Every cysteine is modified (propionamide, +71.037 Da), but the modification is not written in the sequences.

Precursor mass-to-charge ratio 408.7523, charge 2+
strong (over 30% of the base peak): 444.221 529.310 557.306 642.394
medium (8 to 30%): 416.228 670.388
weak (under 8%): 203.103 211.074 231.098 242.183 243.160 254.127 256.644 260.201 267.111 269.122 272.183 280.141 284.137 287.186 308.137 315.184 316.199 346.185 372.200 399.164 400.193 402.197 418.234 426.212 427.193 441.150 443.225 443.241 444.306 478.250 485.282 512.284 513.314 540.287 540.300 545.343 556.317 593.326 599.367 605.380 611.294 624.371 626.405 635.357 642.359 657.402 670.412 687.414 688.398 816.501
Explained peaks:
203.103 → internal TE-CO
231.098 → internal TE
260.201 → y2
287.186 → a3
315.184 → b3
416.228 → a4
426.212 → b4-H2O
427.193 → b4-NH3
444.221 → b4
529.310 → a5
540.287 → b5-NH3
557.306 → b5
642.394 → a6
670.388 → b6
816.501 → precursor
Candidate: GRTELLK 0.60; alternatively none of these 0.40

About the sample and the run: This one is from Homo sapiens. The sample: material: cerebral cortex; clinical group: Alzheimer disease; extract: sarkosyl-insoluble fraction. Peptides were generated by digestion with trypsin. MS used: timsTOF Pro.